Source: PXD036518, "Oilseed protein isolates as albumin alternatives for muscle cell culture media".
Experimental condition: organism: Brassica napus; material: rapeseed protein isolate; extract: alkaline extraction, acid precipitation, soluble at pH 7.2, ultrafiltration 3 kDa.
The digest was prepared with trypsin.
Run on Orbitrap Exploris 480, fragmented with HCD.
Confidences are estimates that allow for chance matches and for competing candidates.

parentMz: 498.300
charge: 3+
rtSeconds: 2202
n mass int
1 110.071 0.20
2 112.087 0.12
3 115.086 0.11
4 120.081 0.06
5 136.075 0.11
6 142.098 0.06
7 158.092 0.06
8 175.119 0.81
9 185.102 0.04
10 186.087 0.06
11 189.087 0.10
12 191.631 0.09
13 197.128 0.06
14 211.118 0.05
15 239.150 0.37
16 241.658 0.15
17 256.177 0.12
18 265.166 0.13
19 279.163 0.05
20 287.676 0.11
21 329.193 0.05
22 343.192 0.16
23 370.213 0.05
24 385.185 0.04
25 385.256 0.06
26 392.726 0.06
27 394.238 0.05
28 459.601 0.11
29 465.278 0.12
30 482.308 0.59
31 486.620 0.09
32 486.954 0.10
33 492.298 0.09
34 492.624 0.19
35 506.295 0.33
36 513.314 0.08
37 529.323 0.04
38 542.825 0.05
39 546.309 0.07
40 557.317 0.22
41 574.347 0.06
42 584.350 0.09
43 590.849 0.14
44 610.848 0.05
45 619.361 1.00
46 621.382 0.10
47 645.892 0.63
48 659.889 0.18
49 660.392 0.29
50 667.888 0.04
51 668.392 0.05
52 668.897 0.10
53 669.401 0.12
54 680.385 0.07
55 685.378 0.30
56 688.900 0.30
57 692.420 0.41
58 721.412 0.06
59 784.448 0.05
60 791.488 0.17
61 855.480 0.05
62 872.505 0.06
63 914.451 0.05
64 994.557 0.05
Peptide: VRGPFQVARPPLR
P(correct): 50%
Could also be: VRGPFQVARPPIR 50%
Observed mass: 1491.878 Da
Peak labels for the leading candidate:
- 175.119: y1
- 385.256: y3
- 482.308: y4
- 241.658: y4^2
- 590.849: y10^2
- 394.238: y10^3
- 619.361: y11^2
- 256.177: b2
- 557.317: b5
- 279.163: b5^2
- 685.378: b6
- 343.192: b6^2
- 784.448: b7
- 392.726: b7^2
- 855.480: b8
- 506.295: b9^2
- 659.889: b12^2
- 158.092: y1-17
- 465.278: y4-17
- 621.382: y5-17
- 692.420: y6-17
- 791.488: y7-17
- 610.848: y11-17^2
- 688.900: y12-17^2
- 239.150: b2-17
- 120.081: b2-17^2
- 994.557: b9-17
- 546.309: b10-17^2
- 529.323: a5
- 492.298: parent-18^3
- 492.624: parent-17^3
- 112.087: immonium R-17